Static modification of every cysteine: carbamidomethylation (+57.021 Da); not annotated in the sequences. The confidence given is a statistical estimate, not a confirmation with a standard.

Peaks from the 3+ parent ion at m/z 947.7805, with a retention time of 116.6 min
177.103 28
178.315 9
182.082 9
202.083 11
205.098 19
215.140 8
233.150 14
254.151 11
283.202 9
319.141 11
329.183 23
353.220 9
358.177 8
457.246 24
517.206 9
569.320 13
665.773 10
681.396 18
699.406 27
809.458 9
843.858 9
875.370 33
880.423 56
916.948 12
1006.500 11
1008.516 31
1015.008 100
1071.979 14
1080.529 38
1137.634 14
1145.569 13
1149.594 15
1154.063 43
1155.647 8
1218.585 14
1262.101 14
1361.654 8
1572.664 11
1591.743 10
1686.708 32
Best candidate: GFNSEFMPVIQTESEHKPPVNGSYF, very high
Mods: none
Elemental formula: C129H185N31O40S
Theoretical neutral mass: 2840.3116 Da
Precursor error: +2.8 ppm
Backbone bonds with an ion: 12 of 24
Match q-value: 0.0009
Labelled peaks:
ion	m/z
y18++	1015.008
y8+	880.423
y20++	1154.063
y19++	1080.529
y9+	1008.516
a2+	177.103
b2+	205.098
y22++	1262.101
y21++	1218.585
y10+	1145.569
y16++	916.948
y18-NH3++	1006.500
b3+	319.141
int. NS	202.083
y14+	1591.743
b5-H2O+	517.206
y12+	1361.654

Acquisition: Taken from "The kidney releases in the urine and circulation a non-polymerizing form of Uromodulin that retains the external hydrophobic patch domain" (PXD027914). Organism of origin: Homo sapiens. Protease for the digest: chymotrypsin. Fragmentation method: HCD.